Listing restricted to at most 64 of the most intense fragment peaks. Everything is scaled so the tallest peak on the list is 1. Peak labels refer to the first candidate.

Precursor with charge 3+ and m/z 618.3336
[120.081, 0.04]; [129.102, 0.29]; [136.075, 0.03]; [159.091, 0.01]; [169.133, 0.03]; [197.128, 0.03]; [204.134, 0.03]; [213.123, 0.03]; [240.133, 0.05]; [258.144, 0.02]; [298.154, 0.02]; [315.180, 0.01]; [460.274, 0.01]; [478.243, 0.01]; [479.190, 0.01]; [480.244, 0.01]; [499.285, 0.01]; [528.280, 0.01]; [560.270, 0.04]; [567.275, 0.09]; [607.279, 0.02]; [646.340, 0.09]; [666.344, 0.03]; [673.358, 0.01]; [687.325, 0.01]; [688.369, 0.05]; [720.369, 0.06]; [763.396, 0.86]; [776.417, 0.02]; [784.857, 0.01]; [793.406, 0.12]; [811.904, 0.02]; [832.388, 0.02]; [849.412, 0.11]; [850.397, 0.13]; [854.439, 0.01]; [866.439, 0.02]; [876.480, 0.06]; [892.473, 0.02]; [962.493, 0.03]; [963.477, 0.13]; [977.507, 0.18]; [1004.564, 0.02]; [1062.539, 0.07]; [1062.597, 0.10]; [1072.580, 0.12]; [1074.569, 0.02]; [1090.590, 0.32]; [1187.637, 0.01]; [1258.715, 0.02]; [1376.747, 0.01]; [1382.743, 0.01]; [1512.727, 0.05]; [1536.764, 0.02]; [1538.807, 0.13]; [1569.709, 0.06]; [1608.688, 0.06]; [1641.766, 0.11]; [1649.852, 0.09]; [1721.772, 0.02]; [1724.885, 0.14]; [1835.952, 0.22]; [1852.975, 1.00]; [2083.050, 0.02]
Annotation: 204.134 y2; 480.244 y4; 567.275 y5; 666.344 y6; 763.396 y7; 876.480 y8; 688.369 y12(2+); 1538.807 y13; 1724.885 y14; 315.180 b2; 478.243 b3; 607.279 b4; 720.369 b5; 849.412 b6; 977.507 b7; 1090.590 b8; 1187.637 b9; 1649.852 b13; 854.439 y14-NH3(2+); 298.154 b2-NH3; 832.388 b6-NH3; 1072.580 b8-H2O; 1062.597 a8; 1852.975 prec; 169.133 internal-PV-CO; 197.128 internal-PV; 240.133 internal-EK-H2O; 258.144 internal-EK; 479.190 internal-WYE; 560.270 internal-PVSFE; 120.081 immonium F; 136.075 immonium Y; 159.091 immonium W
Call: KWYEIEKIPVSFEKG
How sure: 0.99
Mods: none; Elemental formula: C89H133N19O24; Monoisotopic mass: 1851.9771 Da; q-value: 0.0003; From protein: Apolipoprotein D (APOD, Q32KY0); Organism: Bos taurus; Neutral mass: 1851.979 Da
Another precursor seems to contribute: KSPASDTYIVFGEAKIE/3 at m/z 618.99, with 460.274 y4; 646.340 y6; 687.325 b7; 793.406 y7; 850.397 b8; 892.473 y8; 963.477 b9; 1062.539 b10

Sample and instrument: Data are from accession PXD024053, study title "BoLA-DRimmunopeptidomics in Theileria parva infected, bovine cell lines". Sample species: Bos taurus. Enzyme: none (no digestion step).